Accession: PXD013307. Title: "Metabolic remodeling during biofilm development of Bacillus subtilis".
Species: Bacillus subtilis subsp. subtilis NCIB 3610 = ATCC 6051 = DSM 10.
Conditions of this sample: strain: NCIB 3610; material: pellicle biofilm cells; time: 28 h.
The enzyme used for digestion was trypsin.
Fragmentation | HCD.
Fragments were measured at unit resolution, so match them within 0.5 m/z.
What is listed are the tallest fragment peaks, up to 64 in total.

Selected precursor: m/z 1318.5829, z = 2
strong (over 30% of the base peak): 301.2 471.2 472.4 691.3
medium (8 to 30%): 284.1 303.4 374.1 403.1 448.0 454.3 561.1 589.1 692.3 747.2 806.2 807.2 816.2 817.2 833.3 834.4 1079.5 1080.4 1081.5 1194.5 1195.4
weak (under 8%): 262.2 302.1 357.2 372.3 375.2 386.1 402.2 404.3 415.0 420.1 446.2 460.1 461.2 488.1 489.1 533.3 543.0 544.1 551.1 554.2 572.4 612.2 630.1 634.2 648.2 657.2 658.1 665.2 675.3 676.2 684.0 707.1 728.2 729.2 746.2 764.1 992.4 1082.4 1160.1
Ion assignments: y3 +AQR 374.1, y4 +P 471.2, y5 +Y 634.2, y6 +G 691.3, y7 +D 806.2, y8 +W 992.4, y9 +S 1079.5, y10 +D 1194.5, b2 +WN 301.2, y3-NH3 357.2, y4-NH3 454.3, b2-NH3 284.1, b4-NH3 488.1, b5-NH3 589.1, b6-H2O 675.3, b6-NH3 676.2, b7-NH3 747.2, b8-H2O 833.3, b8-NH3 834.4, a3 420.1, y6 iso1 692.3, y7 iso1 807.2, y9 iso1 1080.4, y10 iso1 1195.4
Rank 1: WNFGTSASPIYSMDSWDGYPAQR [very strong, 99%]
Mods: none; Elemental formula: C119H162N30O37S; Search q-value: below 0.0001; Protein's organism: Bacillus subtilis; Neutral mass: 2635.151 Da